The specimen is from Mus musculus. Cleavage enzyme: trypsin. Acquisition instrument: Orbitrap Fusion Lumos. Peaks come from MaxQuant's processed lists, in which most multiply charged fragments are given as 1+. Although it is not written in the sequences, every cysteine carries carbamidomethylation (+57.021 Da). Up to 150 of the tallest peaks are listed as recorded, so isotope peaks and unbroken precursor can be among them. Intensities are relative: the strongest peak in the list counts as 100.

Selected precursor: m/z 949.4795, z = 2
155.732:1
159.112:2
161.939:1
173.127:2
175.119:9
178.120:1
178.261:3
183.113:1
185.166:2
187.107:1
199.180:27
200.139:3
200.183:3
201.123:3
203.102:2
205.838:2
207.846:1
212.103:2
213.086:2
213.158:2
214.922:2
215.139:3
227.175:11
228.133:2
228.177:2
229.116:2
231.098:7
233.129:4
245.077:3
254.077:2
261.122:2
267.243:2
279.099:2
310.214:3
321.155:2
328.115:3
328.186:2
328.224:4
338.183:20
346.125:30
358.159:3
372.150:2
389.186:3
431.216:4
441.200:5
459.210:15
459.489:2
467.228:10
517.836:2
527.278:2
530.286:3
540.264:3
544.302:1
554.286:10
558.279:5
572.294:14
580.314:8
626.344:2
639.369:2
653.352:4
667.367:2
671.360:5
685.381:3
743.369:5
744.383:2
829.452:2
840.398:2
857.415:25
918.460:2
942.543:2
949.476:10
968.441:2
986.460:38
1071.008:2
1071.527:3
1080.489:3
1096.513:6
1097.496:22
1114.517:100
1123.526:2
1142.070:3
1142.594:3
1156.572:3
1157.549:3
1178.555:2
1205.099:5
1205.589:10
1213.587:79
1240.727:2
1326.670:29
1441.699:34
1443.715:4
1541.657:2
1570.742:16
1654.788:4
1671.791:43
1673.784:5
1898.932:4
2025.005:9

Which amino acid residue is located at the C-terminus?
R (arginine).

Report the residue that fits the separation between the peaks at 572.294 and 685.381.
Taking the difference yields 113.087, in agreement with leucine or isoleucine (L/I), residue mass 113.084.

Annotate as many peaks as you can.
175.119 [y1 +R] | 338.183 [y2 +Y] | 467.228 [y3 +E] | 580.314 [y4 +L] | 743.369 [y5 +Y] | 857.415 [y6 +N] | 986.460 [y7 +E] | 1114.517 [y8 +Q] | 1213.587 [y9 +V] | 1326.670 [y10 +L] | 1441.699 [y11 +D] | 1570.742 [y12 +E] | 1671.791 [y13 +T] | 227.175 [b2 +LI] | 328.224 [b3 +T] | 572.294 [b5 +ED] | 685.381 [b6 +L] | 321.155 [y2-NH3] | 840.398 [y6-NH3] | 968.441 [y7-H2O] | 1096.513 [y8-H2O] | 1097.496 [y8-NH3] | 310.214 [b3-H2O] | 554.286 [b5-H2O] | 667.367 [b6-H2O] | 199.180 [a2] | 544.302 [a5] | 949.476 [parent 2+] | 185.166 [int. LV-CO] | 200.139 [int. VQ-CO] | 203.102 [int. TE-CO] | 213.086 [int. TE-H2O] | 213.158 [int. LV] | 215.139 [int. IT] | 228.133 [int. VQ] | 231.098 [int. TE] | 245.077 [int. ED] | 328.115 [int. TED-H2O] | 328.186 [int. DLV] | 346.125 [int. TED] | 358.159 [int. EDL] | 372.150 [int. QEN] | 459.210 [int. ITED] | 200.183 [a2 M+1] | 228.177 [b2 M+1]

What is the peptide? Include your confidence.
{"LITEDLVQENYLEYR": 0.99}